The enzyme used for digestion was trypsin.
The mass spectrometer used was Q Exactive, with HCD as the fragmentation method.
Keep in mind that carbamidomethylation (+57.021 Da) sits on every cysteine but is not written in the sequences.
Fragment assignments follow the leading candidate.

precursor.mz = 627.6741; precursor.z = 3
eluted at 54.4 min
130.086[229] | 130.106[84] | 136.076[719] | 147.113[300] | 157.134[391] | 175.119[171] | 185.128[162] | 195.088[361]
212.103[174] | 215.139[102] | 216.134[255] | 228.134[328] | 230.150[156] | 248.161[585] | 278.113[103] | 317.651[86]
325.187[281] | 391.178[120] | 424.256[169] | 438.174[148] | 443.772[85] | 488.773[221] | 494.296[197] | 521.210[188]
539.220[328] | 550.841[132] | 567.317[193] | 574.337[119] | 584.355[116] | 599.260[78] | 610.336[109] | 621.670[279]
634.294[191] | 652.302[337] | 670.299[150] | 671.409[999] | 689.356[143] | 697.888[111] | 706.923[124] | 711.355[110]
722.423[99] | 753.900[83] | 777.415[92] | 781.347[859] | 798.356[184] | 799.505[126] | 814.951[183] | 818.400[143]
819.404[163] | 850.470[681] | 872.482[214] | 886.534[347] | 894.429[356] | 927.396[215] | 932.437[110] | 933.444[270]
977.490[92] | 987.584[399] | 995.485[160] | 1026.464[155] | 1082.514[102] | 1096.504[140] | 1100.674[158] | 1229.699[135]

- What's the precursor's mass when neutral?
  M = (m/z − 1.00728) × 3 = 1880.000 Da.

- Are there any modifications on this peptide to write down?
  Modifications to report: none.

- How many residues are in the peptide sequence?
  Residues: 17.

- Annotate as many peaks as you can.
  y1 147.113
y2 248.161
y6 671.409
y7 799.505
y8 886.534
y8(2+) 443.772
y9 987.584
y9(2+) 494.296
y10 1100.674
y10(2+) 550.841
y11 1229.699
y13(2+) 722.423
y16(2+) 872.482
b2 195.088
b4 438.174
b5 539.220
b6 652.302
b7 781.347
b7(2+) 391.178
b8 894.429
b9 995.485
b10 1082.514
b13(2+) 711.355
y1-17 130.086
y2-18 230.150
b5-18 521.210
b6-18 634.294
b6-18(2+) 317.651
parent-18(3+) 621.670
internal-PN 212.103
internal-TI 215.139
internal-SK 216.134
internal-NL 228.134
internal-PNL 325.187
internal-PNLV 424.256

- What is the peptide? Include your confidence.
  HGQDTIELTSKPNLVTK - 99%